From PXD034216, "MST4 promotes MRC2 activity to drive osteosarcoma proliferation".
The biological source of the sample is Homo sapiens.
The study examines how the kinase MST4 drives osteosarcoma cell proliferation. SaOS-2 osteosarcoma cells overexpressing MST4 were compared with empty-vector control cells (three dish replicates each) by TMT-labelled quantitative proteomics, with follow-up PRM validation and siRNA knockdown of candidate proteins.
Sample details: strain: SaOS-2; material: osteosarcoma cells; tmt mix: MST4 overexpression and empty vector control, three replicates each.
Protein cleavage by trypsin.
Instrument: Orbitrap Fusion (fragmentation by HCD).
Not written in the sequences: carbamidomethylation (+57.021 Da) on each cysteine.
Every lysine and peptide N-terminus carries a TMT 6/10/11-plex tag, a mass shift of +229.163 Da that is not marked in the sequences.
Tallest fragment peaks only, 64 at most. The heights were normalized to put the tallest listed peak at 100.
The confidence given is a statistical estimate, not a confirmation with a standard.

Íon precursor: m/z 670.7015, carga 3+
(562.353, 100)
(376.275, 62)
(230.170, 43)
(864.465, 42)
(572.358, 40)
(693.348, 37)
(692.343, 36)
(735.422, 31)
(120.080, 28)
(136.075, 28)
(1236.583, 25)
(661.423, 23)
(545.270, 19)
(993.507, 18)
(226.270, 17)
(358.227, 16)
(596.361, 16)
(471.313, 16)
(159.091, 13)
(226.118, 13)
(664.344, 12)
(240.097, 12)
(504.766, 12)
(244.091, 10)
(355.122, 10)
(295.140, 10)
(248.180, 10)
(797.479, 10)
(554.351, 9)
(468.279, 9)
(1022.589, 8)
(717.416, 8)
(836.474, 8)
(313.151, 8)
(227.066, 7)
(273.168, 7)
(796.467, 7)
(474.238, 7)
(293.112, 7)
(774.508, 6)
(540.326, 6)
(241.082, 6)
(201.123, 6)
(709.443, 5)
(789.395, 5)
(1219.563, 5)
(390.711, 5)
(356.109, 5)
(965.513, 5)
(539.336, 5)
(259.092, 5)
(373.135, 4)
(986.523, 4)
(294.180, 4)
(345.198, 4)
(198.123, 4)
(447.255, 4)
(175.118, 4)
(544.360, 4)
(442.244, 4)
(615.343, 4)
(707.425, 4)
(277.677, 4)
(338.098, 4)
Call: QLTYEEQDLVWK, firm
Mods: only the fixed ones
Formula: C87[13C]8H146N18[15N]2O27
Monoisotopic mass: 2009.0875 Da
Error: -2.4 ppm
Intensity explained: 61%
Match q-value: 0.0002
From protein: Phosphatidylinositol 3-kinase catalytic subunit type 3 (PIK3C3, Q8NEB9)
Position in protein: 307-318
Organism: Homo sapiens
Neutral mass: 2009.083 Da
Fragment matches:
y2 562.353
y1 376.275
cleaved tag 230.170
b5 864.465
b3 572.358
b4 735.422
immonium Y 136.075
b8 1236.583
y3 661.423
b6 993.507
b1 358.227
b2 471.313
immonium W 159.091
internal QD 244.091
internal EQD-H2O 355.122
b3-H2O 554.351
b4-H2O 717.416
a5 836.474
y2-NH3++ 273.168
internal YE 293.112
y4 774.508
internal EE-H2O 241.082
b8-NH3 1219.563
a6 965.513
internal EE 259.092
internal EQD 373.135
a3 544.360
a4 707.425